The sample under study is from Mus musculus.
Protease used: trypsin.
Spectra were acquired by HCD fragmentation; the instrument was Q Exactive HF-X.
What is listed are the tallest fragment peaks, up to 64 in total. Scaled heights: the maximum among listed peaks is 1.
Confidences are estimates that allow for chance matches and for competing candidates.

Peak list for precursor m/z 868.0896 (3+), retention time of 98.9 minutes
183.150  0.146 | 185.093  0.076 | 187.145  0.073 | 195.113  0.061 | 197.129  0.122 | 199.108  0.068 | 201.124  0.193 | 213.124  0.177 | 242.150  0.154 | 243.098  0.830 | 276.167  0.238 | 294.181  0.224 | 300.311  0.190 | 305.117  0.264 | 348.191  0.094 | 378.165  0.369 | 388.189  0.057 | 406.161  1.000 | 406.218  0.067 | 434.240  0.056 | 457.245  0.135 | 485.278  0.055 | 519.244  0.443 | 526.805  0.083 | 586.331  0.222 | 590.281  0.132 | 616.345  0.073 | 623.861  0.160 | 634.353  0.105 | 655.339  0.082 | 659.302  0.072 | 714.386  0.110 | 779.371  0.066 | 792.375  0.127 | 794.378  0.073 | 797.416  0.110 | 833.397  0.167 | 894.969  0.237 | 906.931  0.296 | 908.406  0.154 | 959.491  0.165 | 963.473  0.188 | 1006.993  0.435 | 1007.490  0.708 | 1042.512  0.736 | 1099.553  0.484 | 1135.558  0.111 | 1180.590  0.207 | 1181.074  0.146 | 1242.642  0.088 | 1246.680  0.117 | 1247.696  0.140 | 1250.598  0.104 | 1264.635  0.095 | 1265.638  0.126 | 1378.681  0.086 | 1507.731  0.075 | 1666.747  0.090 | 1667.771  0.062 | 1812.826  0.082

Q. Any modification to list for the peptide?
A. Yes, the peptide bears acetylation on the N-terminus.

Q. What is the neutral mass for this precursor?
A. With 1.00728 as the proton mass, (m/z − 1.00728) × 3 = 2601.247 Da.

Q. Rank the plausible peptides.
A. [Acetyl]-AEYLASIFGTEKDKVNCSFYFK, confident, 99%

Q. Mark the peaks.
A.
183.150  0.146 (?) | 185.093  0.076 (?) | 187.145  0.073 (?) | 195.113  0.061 (?) | 197.129  0.122 (?) | 199.108  0.068 (?) | 201.124  0.193 (internal-SI) | 213.124  0.177 (?) | 242.150  0.154 (?) | 243.098  0.830 (b2) | 276.167  0.238 (?) | 294.181  0.224 (y2) | 300.311  0.190 (?) | 305.117  0.264 (?) | 348.191  0.094 (internal-YLA) | 378.165  0.369 (a3) | 388.189  0.057 (?) | 406.161  1.000 (b3) | 406.218  0.067 (?) | 434.240  0.056 (?) | 457.245  0.135 (y3) | 485.278  0.055 (?) | 519.244  0.443 (b4) | 526.805  0.083 (?) | 586.331  0.222 (?) | 590.281  0.132 (b5) | 616.345  0.073 (?) | 623.861  0.160 (?) | 634.353  0.105 (?) | 655.339  0.082 (?) | 659.302  0.072 (b6-H2O) | 714.386  0.110 (?) | 779.371  0.066 (?) | 792.375  0.127 (?) | 794.378  0.073 (?) | 797.416  0.110 (?) | 833.397  0.167 (y14²⁺) | 894.969  0.237 (?) | 906.931  0.296 (y15²⁺) | 908.406  0.154 (y7) | 959.491  0.165 (?) | 963.473  0.188 (y16²⁺) | 1006.993  0.435 (y17²⁺) | 1007.490  0.708 (y17²⁺ iso1) | 1042.512  0.736 (y18²⁺) | 1099.553  0.484 (?) | 1135.558  0.111 (y9) | 1180.590  0.207 (y20²⁺) | 1181.074  0.146 (?) | 1242.642  0.088 (?) | 1246.680  0.117 (?) | 1247.696  0.140 (?) | 1250.598  0.104 (y10) | 1264.635  0.095 (?) | 1265.638  0.126 (?) | 1378.681  0.086 (y11) | 1507.731  0.075 (y12) | 1666.747  0.090 (?) | 1667.771  0.062 (?) | 1812.826  0.082 (?)

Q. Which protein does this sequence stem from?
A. Splicing factor U2AF 35 kDa subunit (U2af1, Q9D883), residues 2 to 23; it is shared, with other genes numbering 2.

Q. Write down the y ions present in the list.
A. y2, y3, y7, y9, y10, y11, y12, y14, y15, y16, y17, y18 and y20.

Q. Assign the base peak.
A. The peak at m/z 406.161 belongs to b3, i.e. the first 3 residues (AEY), charge 1+.

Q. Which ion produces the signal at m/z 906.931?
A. Ion y15²⁺ is the peak at m/z 906.931: the last 15 residues (FGTEKDKVNCSFYFK), charge 2+.